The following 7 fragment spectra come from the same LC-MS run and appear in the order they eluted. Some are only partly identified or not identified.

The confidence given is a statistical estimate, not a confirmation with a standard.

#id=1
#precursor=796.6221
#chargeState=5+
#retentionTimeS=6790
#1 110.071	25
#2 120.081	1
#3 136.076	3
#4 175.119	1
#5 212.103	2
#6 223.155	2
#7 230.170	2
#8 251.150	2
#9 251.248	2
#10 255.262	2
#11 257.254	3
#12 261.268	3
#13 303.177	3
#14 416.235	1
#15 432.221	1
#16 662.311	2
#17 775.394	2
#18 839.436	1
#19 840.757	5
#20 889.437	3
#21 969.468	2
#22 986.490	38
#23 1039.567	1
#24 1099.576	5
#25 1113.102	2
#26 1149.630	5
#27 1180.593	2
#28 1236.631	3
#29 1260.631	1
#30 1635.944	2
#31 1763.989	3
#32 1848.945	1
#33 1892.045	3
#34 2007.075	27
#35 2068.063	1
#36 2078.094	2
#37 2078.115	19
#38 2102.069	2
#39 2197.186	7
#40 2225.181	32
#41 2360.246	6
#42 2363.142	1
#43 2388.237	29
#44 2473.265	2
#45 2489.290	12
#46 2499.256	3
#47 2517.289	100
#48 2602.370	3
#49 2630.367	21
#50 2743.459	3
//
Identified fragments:
* 2517.289 = b15
* 986.490 = y8
* 2225.181 = b13
* 2388.237 = b14
* 2007.075 = b11
* 110.071 = immonium H
* 2630.367 = b16
* 2078.115 = b12
* 2489.290 = a15
* 2197.186 = a13
* 2360.246 = a14
* 1099.576 = y9
* 1149.630 = b6
* 2499.256 = b15-H2O
* 889.437 = y7
* 1236.631 = y10
* 136.076 = immonium Y
* 1892.045 = b10
* 2602.370 = a16
* 2743.459 = b17
* 303.177 = y2
* 1763.989 = b9
* 775.394 = y6
* 223.155 = internal LH-CO
* 969.468 = y8-NH3
* 212.103 = internal PN
* 662.311 = y5
* 251.150 = internal LH
* 1635.944 = b8
* 1113.102 = b13^2
* 230.170 = intact tag
* 120.081 = immonium F
* 416.235 = b2
* 175.119 = y1
* 1039.567 = b12^2
* 432.221 = y3
ID: [TMT6plex]-ADNK[TMT6plex]FN[Deamidated]K[TMT6plex]EQQN[Deamidated]AFYEILHLPNLTEEQR, 65%; else [TMT6plex]-ADN[Deamidated]K[TMT6plex]FNK[TMT6plex]EQQN[Deamidated]AFYEILHLPNLTEEQR, 20%; else [TMT6plex]-ADNK[TMT6plex]FN[Deamidated]K[TMT6plex]EQQ[Deamidated]NAFYEILHLPNLTEEQR, 5%
Same sequence; the site is what is uncertain.
Neutral mass: 3978.074 Da

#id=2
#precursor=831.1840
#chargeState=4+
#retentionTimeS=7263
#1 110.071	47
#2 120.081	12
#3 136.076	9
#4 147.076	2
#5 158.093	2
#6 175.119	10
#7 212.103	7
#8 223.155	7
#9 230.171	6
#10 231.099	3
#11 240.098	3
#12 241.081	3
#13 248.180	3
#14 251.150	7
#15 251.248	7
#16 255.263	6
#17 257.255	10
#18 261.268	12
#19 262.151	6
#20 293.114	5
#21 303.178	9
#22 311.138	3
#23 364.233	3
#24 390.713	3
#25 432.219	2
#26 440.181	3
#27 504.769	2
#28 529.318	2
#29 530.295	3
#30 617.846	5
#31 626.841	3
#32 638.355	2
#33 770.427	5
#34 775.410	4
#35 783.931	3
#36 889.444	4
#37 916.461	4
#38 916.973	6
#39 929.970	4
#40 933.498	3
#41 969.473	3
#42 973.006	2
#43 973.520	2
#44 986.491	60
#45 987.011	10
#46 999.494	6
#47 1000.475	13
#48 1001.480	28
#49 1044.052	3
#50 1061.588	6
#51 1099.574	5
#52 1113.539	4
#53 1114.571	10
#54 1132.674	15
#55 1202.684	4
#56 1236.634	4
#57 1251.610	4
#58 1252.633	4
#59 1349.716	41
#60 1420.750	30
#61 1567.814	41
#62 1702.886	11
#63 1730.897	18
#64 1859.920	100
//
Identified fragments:
* 1859.920 = b11
* 986.491 = y8
* 110.071 = immonium H
* 1349.716 = b7
* 1567.814 = b9
* 1420.750 = b8
* 1730.897 = b10
* 120.081 = immonium F
* 1702.886 = a10
* 987.011 = b12^2
* 175.119 = y1
* 136.076 = immonium Y
* 303.178 = y2
* 212.103 = internal PN
* 251.150 = internal LH
* 223.155 = internal LH-CO
* 230.171 = intact tag
* 1099.574 = y9
* 617.846 = b6^2
* 293.114 = internal YE
* 1236.634 = y10
* 889.444 = y7
* 775.410 = b9-H2O^2
* 231.099 = internal TE
* 969.473 = y8-NH3
* 364.233 = internal ILH
* 440.181 = internal FYE
* 311.138 = internal FY
* 432.219 = y3
* 158.093 = y1-NH3
ID: [TMT6plex]-FNK[TMT6plex]EQQ[Deamidated]N[Deamidated]AFYEILHLPNLTEEQR, 35%; else [TMT6plex]-FNK[TMT6plex]EQ[Deamidated]QN[Deamidated]AFYEILHLPNLTEEQR, 30%; else [TMT6plex]-FN[Deamidated]K[TMT6plex]EQQN[Deamidated]AFYEILHLPNLTEEQR, 25%
Same sequence; the site is what is uncertain.
Neutral mass: 3320.707 Da

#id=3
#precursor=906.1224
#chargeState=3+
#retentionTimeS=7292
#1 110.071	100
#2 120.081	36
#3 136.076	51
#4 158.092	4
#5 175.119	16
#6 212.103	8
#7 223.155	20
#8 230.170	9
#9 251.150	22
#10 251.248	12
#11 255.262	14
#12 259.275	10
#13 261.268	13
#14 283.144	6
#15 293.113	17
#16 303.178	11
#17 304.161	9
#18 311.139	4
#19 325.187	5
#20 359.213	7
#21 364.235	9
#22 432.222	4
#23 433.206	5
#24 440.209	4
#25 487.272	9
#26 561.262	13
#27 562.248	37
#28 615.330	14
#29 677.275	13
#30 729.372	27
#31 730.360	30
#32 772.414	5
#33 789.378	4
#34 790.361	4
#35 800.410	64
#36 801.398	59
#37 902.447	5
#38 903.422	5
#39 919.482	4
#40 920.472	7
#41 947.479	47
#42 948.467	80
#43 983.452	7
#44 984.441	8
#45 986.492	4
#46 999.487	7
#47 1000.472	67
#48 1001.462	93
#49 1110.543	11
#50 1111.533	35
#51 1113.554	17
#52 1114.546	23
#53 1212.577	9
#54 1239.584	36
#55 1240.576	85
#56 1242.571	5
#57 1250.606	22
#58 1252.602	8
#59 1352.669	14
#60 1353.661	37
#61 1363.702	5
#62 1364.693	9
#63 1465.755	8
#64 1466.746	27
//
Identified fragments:
* 110.071 = immonium H
* 1000.472 = y8
* 800.410 = b5
* 136.076 = immonium Y
* 947.479 = b6
* 1353.661 = b9 M+1
* 562.248 = y4
* 120.081 = immonium F
* 1239.584 = b8
* 729.372 = b4
* 1466.746 = b10 M+1
* 251.150 = internal LH
* 1250.606 = y10
* 223.155 = internal LH-CO
* 1113.554 = y9
* 293.113 = internal YE
* 175.119 = y1
* 615.330 = b3
* 1352.669 = b9
* 1110.543 = b7
* 304.161 = y2
* 487.272 = b2
* 230.170 = intact tag
* 364.235 = internal ILH
* 1465.755 = b10
* 212.103 = internal PN
* 359.213 = b1
* 983.452 = y8-NH3
* 283.144 = internal FY-CO
* 772.414 = a5
* 325.187 = internal LPN
* 433.206 = y3
* 903.422 = y7
* 1363.702 = y11
* 919.482 = a6
* 789.378 = y6
* 311.139 = internal FY
* 158.092 = y1-NH3
ID: [TMT6plex]-EQQNAFYEILHLPNLNEEQ[Deamidated]R selected as M+1, 55%; else [TMT6plex]-EQQN[Deamidated]AFYEILHLPNLN[Deamidated]EEQR, 20%; else [TMT6plex]-EQQN[Deamidated]AFYEILHLPNLNEEQ[Deamidated]R, 10%; else anything else, 15%
Neutral mass: 2715.345 Da (M+1 peak)

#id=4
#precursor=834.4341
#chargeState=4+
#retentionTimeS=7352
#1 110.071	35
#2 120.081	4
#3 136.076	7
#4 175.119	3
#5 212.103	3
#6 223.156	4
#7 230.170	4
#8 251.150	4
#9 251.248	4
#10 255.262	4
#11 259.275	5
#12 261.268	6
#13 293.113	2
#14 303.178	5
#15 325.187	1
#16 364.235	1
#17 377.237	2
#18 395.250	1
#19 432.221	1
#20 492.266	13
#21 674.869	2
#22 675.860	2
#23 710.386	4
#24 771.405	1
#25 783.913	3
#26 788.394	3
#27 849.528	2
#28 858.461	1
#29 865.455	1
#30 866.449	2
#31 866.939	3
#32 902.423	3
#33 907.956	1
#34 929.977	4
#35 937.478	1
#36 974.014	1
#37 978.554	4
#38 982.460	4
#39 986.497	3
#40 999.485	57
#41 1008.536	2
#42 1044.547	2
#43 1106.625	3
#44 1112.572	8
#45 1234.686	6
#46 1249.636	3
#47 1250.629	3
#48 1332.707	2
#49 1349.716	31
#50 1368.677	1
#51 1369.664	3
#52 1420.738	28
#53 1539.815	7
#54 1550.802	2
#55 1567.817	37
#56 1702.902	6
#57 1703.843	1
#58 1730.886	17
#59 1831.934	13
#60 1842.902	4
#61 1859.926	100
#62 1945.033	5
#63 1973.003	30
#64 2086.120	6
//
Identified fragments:
* 1859.926 = b11
* 999.485 = y8
* 1567.817 = b9
* 110.071 = immonium H
* 1349.716 = b7
* 1973.003 = b12
* 1420.738 = b8
* 1730.886 = b10
* 1831.934 = a11
* 492.266 = b2
* 1112.572 = y9
* 1539.815 = a9
* 136.076 = immonium Y
* 1234.686 = b6
* 2086.120 = b13
* 303.178 = y2
* 223.156 = internal LH-CO
* 982.460 = y8-NH3
* 120.081 = immonium F
* 1842.902 = b11-NH3
* 230.170 = intact tag
* 251.150 = internal LH
* 978.554 = b4
* 902.423 = y7
* 1250.629 = y10 M+1
* 1106.625 = b5
* 1249.636 = y10
* 175.119 = y1
* 212.103 = internal PN
* 788.394 = y6
* 1550.802 = b9-NH3
* 377.237 = b1
* 849.528 = b3
* 293.113 = internal YE
* 432.221 = y3
* 325.187 = internal LPN
* 364.235 = internal ILH
ID: [TMT6plex]-FN[Deamidated]K[TMT6plex]EQQN[Deamidated]AFYEILHLPNLNEEQR, 75%; else [TMT6plex]-FN[Deamidated]K[TMT6plex]EQQNAFYEILHLPNLNEEQR selected as M+1, 20%
A deamidated peptide is hard to tell from a heavier isotope of the unmodified one.
Neutral mass: 3333.707 Da

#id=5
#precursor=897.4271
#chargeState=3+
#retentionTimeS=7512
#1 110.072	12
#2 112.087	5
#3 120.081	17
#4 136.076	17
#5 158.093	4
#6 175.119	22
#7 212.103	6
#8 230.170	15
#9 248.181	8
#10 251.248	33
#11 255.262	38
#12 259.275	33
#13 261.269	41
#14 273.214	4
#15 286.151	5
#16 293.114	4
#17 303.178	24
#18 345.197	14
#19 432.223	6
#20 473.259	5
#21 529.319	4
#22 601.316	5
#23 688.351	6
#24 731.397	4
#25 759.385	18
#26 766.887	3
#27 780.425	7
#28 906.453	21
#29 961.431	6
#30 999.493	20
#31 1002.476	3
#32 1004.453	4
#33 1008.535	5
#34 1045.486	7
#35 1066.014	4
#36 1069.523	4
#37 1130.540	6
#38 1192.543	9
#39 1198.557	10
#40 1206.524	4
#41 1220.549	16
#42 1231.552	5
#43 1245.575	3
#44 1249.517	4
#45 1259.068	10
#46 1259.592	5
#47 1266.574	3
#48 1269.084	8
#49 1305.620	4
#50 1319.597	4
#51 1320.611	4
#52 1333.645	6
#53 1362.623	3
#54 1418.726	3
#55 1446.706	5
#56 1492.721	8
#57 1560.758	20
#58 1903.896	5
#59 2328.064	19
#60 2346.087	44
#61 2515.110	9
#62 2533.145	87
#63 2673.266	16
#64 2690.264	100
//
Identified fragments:
* 2690.264 = parent
* 2346.087 = y19
* 303.178 = y2
* 175.119 = y1
* 906.453 = b6
* 999.493 = y8
* 1560.758 = b11
* 2328.064 = y19-H2O
* 759.385 = b5
* 136.076 = immonium Y
* 120.081 = immonium F
* 1220.549 = b8
* 230.170 = intact tag
* 345.197 = b1
* 1192.543 = a8
* 1045.486 = y17^2
* 688.351 = b4
* 1130.540 = y9
* 432.223 = y3
* 1333.645 = b9
* 601.316 = b3
* 1446.706 = b10
* 112.087 = immonium R-NH3
* 286.151 = y2-NH3
* 473.259 = b2
* 1069.523 = b7
* 158.093 = y1-NH3
* 1418.726 = a10
ID: [TMT6plex]-DQQSAFYEILNMPNLNEEQR + a sodium ion in place of a proton (+21.982 Da) (site open), 90%
Neutral mass: 2689.259 Da

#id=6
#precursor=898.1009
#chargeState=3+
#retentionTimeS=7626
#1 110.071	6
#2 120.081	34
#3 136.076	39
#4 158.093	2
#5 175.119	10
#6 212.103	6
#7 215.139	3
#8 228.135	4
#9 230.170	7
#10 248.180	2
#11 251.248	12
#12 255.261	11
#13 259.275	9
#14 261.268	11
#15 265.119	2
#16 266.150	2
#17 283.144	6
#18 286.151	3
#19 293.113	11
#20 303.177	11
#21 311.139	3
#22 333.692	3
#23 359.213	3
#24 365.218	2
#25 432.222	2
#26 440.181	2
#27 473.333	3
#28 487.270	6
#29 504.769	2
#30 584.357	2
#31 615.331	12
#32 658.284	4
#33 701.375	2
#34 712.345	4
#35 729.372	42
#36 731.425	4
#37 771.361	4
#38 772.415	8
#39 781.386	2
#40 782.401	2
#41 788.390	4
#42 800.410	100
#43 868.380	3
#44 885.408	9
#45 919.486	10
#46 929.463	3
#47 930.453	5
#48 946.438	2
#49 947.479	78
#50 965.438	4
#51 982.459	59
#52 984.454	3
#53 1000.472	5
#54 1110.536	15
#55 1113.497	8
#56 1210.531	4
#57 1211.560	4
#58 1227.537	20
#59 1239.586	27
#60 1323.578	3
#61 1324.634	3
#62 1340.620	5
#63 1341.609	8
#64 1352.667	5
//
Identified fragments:
* 800.410 = b5
* 947.479 = b6
* 982.459 = y8
* 729.372 = b4
* 136.076 = immonium Y
* 120.081 = immonium F
* 1239.586 = b8
* 1227.537 = y10
* 1110.536 = b7
* 615.331 = b3
* 303.177 = y2
* 293.113 = internal YE
* 919.486 = a6
* 175.119 = y1
* 885.408 = y7
* 772.415 = a5
* 1113.497 = y9
* 230.170 = intact tag
* 283.144 = internal FY-CO
* 487.270 = b2
* 930.453 = b6-NH3
* 1340.620 = y11
* 1352.667 = b9
* 771.361 = y6-NH3
* 788.390 = y6
* 658.284 = y5-NH3
* 712.345 = b4-NH3
* 965.438 = y8-NH3
* 228.135 = internal LN
* 359.213 = b1
* 868.380 = y7-NH3
* 929.463 = b6-H2O
* 311.139 = internal FY
* 286.151 = y2-NH3
* 432.222 = y3
* 265.119 = internal YE-CO
* 158.093 = y1-NH3
* 782.401 = b5-H2O
* 440.181 = internal FYE
* 701.375 = a4
ID: [TMT6plex]-EQQNAFYEILNMPN[Ammonia-loss]LNEEQR, 40%; else [TMT6plex]-EQQNAFYEILNMPNLN[Ammonia-loss]EEQR, 30%; else anything else, 30%
Same sequence; the site is what is uncertain.
Neutral mass: 2691.281 Da

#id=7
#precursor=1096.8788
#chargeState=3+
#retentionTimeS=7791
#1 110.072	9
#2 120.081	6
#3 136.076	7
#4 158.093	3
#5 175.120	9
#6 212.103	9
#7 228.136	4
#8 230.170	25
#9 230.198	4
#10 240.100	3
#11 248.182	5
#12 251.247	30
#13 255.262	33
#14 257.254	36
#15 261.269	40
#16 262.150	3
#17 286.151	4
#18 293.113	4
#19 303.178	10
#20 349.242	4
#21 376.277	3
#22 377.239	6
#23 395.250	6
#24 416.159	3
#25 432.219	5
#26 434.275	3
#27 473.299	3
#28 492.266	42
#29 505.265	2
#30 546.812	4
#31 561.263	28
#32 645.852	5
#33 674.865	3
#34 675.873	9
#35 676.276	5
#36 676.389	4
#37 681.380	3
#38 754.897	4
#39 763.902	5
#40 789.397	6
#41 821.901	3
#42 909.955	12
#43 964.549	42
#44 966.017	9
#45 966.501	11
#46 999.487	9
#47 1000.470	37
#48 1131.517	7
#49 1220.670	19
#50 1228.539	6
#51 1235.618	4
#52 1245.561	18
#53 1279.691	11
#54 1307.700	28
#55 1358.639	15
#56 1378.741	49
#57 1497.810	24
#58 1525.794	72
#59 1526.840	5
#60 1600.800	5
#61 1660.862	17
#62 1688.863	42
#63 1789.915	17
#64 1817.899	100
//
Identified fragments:
* 1817.899 = b11
* 1525.794 = b9
* 1378.741 = b8
* 964.549 = b4
* 1688.863 = b10
* 492.266 = b2
* 1000.470 = y8
* 561.263 = y4
* 1307.700 = b7
* 230.170 = intact tag
* 1497.810 = a9
* 1220.670 = b6
* 1245.561 = y10
* 1789.915 = a11
* 1358.639 = y11
* 303.178 = y2
* 212.103 = internal PN
* 175.120 = y1
* 966.017 = b12^2
* 136.076 = immonium Y
* 1131.517 = y9
* 120.081 = immonium F
* 1228.539 = y10-NH3
* 377.239 = b1
* 432.219 = y3
* 645.852 = b7-NH3^2
* 754.897 = b9-NH3^2
* 286.151 = y2-NH3
* 546.812 = b5^2
* 349.242 = a1
* 293.113 = internal YE
* 228.136 = internal LN
* 158.093 = y1-NH3
ID: [TMT6plex]-FN[Deamidated]K[TMT6plex]DQQSAFYEILNMPNLN[Deamidated]EEQR, 80%; else [TMT6plex]-FN[Deamidated]K[TMT6plex]DQQSAFYEILNMPN[Deamidated]LNEEQR, 15%
Same sequence; the site is what is uncertain.
Neutral mass: 3287.615 Da

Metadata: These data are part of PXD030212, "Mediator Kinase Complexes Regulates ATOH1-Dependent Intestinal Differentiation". This one is from Mus musculus. The study asks how the Mediator kinases CDK8 and CDK19 control intestinal secretory cell differentiation. Mouse small intestinal organoids lacking both kinases were compared with wild-type organoids by phospho-proteomics, and Mediator and SWI/SNF interactors were identified by immunoprecipitation (MED1, MED12, ARID1A, IgG controls). The one deposited run is a TMT-multiplexed mix of conditions. Sample conditions: material: small intestinal organoids. Enzyme used for proteolysis: trypsin. Spectra from Orbitrap Exploris 480.